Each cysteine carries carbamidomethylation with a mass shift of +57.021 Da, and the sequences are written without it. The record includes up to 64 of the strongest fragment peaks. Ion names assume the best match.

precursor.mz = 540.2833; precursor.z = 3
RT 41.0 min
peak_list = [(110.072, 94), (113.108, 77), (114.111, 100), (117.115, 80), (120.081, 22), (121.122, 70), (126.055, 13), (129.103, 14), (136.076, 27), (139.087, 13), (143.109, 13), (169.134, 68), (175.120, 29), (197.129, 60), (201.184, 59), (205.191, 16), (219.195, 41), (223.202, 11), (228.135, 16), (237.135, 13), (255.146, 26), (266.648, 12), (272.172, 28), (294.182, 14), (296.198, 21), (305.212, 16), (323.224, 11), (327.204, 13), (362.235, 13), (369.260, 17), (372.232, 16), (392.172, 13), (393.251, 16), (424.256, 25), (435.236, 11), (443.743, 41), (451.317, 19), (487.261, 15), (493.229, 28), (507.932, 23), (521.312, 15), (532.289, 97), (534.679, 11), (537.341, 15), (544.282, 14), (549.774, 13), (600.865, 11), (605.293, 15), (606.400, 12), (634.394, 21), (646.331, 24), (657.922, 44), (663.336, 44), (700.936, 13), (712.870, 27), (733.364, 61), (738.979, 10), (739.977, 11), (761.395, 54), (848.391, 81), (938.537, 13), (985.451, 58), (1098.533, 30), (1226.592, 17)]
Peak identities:
| m/z | ion |
|---|---|
| 175.120 | y1 |
| 272.172 | y2 |
| 435.236 | y3 |
| 532.289 | y4 |
| 266.648 | y4^2 |
| 646.331 | y5 |
| 733.364 | y6 |
| 848.391 | y7 |
| 985.451 | y8 |
| 493.229 | y8^2 |
| 1098.533 | y9 |
| 549.774 | y9^2 |
| 1226.592 | y10 |
| 663.336 | y11^2 |
| 712.870 | y12^2 |
| 761.395 | y13^2 |
| 507.932 | y13^3 |
| 294.182 | b3 |
| 393.251 | b4 |
| 521.312 | b5 |
| 634.394 | b6 |
| 443.743 | b8^2 |
| 487.261 | b9^2 |
| 544.282 | b10^2 |
| 255.146 | y2-NH3 |
| 605.293 | y10-NH3^2 |
| 606.400 | a6 |
| 169.134 | internal-PV-CO |
| 197.129 | internal-PV |
| 228.135 | internal-VQ |
| 296.198 | internal-PVV |
| 327.204 | internal-VVQ |
| 424.256 | internal-PVVQ |
| 537.341 | internal-PVVQL |
| 110.072 | immonium H |
| 136.076 | immonium Y |
Candidates, best first:
1. PPVVQLHDSNPYPR (0.99)
Molecular formula: C73H111N21O21; Bond coverage: 13 of 13; From protein: Collagen alpha-1(XVIII) chain (COL18A1, P39060); Species: Homo sapiens

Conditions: Taxon: Homo sapiens. Experimental condition: material: kidney tissue; method: LC-MS/MS, Q Exactive HF. For these spectra the fragmentation method was HCD.